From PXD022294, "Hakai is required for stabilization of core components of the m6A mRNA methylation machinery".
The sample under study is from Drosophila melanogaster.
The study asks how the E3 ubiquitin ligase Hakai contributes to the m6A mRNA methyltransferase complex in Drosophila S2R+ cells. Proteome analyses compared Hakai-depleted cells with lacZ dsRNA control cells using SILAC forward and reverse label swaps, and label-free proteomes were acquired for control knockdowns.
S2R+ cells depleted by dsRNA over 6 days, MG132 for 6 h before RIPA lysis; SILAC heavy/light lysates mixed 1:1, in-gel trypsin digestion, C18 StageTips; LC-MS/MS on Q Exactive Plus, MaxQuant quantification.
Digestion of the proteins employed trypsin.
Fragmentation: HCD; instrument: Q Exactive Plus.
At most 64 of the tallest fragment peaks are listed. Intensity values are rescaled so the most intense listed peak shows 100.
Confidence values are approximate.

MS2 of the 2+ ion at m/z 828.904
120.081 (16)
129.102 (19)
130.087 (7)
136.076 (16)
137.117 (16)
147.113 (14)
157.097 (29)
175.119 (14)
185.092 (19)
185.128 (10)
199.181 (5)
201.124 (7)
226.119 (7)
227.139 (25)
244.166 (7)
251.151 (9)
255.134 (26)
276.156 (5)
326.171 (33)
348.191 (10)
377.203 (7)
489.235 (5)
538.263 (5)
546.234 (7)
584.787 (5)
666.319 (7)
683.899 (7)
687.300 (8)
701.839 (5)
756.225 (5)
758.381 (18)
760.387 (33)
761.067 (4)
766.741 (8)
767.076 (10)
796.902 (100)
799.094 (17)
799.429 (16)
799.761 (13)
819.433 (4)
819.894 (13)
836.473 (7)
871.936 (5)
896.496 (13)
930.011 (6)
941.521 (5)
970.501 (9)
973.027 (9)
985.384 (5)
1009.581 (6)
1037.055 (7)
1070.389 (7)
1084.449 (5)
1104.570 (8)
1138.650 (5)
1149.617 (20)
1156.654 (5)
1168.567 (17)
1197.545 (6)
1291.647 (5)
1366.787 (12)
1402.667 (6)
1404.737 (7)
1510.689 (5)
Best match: [Delta:H(2)C(2)]-DIAYPLRDYM[Oxidation]TEK
Estimated confidence: 0.85
PTMs: an acetaldehyde adduct on the N-terminus and oxidation on M10; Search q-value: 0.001; Residues whose order the peaks leave open: P5-D8, Y9-M10
Fragment assignments: y(1) (147.11), y(2) (276.16), y(3) (377.20), y(5) (687.30), y(9) (1168.57), y(9)^2 (584.79), y(10)^2 (666.32), y(11) (1402.67), y(11)^2 (701.84), y(12)^2 (758.38), b(2) (255.13), b(3) (326.17), b(4) (489.24), b(8) (970.50), b(12) (1510.69), y(1)-H2O (129.10), y(1)-NH3 (130.09), y(9)-CH4SO (1104.57), a(2) (227.14), p-CH4SO^2 (796.90), p-H2O^2 (819.89), int IAY (348.19), imm Y (136.08)